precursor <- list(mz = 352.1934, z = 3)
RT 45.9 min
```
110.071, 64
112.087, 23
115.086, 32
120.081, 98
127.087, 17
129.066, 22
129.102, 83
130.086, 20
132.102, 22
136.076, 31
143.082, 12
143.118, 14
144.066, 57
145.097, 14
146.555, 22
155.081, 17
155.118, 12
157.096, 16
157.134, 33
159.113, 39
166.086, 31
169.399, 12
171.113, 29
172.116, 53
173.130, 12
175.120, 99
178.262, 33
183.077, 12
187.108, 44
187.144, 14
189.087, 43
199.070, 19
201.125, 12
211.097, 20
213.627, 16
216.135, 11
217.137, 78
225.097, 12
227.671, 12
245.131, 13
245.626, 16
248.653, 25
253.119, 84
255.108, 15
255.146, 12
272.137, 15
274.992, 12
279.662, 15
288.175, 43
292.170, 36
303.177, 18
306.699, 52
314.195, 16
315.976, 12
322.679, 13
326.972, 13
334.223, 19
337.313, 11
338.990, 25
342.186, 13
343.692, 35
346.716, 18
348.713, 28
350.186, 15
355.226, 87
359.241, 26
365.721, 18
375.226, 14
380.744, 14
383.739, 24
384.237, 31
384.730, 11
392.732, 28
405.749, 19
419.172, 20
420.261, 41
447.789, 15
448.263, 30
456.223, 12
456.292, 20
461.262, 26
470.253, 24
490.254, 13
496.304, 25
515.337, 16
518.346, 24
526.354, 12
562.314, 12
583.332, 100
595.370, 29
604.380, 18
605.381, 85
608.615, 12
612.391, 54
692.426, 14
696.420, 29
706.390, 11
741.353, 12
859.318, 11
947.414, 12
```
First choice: DTAALSHARL
Posterior probability: 99%
Formula: C44H75N15O15 | Theoretical neutral mass: 1053.5567 Da | Share of listed intensity explained: 19% | Bonds covered: 6 of 9 | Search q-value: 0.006 | Measured neutral mass: 1053.558 Da | Residues the ladder does not order: D1-A3, A8-R9
Peaks accounted for: y1 (132.10); y3 (359.24); y4 (496.30); y4^2+ (248.65); y5 (583.33); y5^2+ (292.17); y6 (696.42); y6^2+ (348.71); y7^2+ (384.24); y7-18^2+ (375.23); y9-18^2+ (461.26); b2-18 (199.07); a2 (189.09); imm H (110.07); imm R-17 (112.09)

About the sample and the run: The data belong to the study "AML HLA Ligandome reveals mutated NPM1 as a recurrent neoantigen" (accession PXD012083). This sample is of Homo sapiens origin. Enzyme field: none; sample not digested. Fragmented using HCD.